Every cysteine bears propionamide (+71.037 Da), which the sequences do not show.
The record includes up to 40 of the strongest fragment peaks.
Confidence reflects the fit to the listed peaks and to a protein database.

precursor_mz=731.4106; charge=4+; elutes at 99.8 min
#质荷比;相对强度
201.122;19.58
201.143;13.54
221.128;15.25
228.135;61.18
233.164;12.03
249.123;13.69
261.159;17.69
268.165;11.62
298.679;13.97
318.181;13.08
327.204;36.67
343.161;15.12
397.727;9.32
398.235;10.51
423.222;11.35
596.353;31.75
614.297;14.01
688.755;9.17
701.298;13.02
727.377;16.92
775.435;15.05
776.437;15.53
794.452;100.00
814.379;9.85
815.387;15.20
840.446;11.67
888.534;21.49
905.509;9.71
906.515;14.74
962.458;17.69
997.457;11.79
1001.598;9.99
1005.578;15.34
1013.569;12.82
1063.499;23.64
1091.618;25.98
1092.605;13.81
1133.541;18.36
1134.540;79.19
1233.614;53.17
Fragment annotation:
596.353  y5
298.679  y5²⁺
794.452  y7 +PT
397.727  y7²⁺
1091.618  y10 +PSL
318.181  b3 +AVF
1013.569  b9
776.437  y7-H2O
327.204  internal NLV
Peptide: AVFLLQNNLVELYSLNPSLPTPQPVR
Conf.: 60%
Alternatives: something unlisted - 40%
Neutral mass: 2921.613 Da

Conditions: The specimen is from Homo sapiens. Protein cleavage by trypsin. The measurements used Q Exactive HF as the mass spectrometer and HCD for fragmentation.